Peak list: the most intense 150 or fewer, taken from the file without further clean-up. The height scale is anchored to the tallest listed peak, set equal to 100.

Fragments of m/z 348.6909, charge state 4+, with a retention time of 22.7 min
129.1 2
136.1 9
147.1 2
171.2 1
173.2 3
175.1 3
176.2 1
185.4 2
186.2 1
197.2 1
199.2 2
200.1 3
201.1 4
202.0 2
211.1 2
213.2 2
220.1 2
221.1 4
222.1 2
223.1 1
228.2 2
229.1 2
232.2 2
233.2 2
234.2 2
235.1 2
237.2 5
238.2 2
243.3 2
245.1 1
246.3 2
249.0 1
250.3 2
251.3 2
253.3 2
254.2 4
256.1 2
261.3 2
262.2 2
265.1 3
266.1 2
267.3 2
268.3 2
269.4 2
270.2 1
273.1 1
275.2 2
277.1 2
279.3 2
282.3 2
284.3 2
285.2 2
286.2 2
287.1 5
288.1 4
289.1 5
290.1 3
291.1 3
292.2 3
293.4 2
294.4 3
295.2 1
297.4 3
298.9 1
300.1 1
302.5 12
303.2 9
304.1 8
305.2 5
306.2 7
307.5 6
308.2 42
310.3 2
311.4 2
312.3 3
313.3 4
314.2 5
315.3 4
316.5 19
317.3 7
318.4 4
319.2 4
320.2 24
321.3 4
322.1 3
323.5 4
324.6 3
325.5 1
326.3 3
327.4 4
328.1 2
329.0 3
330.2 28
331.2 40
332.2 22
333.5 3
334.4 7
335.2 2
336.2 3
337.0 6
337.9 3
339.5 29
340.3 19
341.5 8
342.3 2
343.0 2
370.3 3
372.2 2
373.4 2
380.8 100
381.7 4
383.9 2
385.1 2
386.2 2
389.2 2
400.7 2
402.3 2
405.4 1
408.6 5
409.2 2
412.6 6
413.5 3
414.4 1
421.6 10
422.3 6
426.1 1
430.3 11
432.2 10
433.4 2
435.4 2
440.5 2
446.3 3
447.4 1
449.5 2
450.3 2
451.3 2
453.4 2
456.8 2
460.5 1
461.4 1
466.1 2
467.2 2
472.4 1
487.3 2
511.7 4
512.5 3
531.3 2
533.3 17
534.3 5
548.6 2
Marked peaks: {"136.1": "immonium Y", "175.1": "y1", "316.5": "b5^2", "331.2": "y2", "380.8": "y6^2", "430.3": "y7^2", "533.3": "b4", "534.3": "b4 M+1"}
Rank 1: KIQYVNDEARR
Certainty: almost certain
Chemical formula: C59H98N20O19 | Calculated mass: 1390.7317 Da | Precursor mass error: +2.0 ppm | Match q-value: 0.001 | Order not fixed by the main ion series: K1-Y4, N6-A9

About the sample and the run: The sample originates from Clostridioides difficile 050-P50-2011. Cells lysed by sonication in urea/thiourea/CHAPS buffer, acetone precipitation, SDS-PAGE with lanes cut into 10 slices, in-gel trypsin digestion; nanoLC (self-packed C18, 80 min acetic acid/acetonitrile gradient) on an Orbitrap Elite. Sample details: material: cells (cytoplasmic proteome); genotype: wild type; treatment: low iron; dose: 0.2 µM iron; time: exponential growth phase; medium: Clostridium difficile minimal medium (CDMM). Enzyme used for proteolysis: trypsin. Setup: LTQ Orbitrap Elite, CID. Fragment tolerance: 0.5 m/z.